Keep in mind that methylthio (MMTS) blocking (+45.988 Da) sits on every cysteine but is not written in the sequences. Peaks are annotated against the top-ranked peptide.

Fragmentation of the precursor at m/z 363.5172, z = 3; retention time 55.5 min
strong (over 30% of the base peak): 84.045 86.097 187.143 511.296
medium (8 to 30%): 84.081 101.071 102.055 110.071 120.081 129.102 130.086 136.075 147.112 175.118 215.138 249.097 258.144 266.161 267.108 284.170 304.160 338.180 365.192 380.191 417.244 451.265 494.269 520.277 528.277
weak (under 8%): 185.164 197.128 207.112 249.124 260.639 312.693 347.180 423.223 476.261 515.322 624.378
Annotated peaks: imm. E-H2O 84.045; imm. L/I 86.097; a1 102.055; imm. H 110.071; imm. Y 136.075; y1 175.118; b2-H2O 249.097; b2 267.108; y2 304.160; b3 380.191; y3 417.244; y4-H2O 528.277
Interpretation: EHLYELER (prob. 99%)
Molecular formula: C48H73N13O16
Theoretical neutral mass: 1087.5298 Da
Intensity explained: 39%
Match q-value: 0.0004
Precursor neutral mass: 1087.530 Da

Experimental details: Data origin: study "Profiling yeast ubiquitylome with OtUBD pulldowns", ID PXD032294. Organism: Saccharomyces cerevisiae. Sample conditions: material: whole cell lysate, affinity pulldown eluate; medium: YPD; time: mid-exponential phase. The protein sample was treated with trypsin for digestion. Measurements were performed with Q Exactive as the instrument.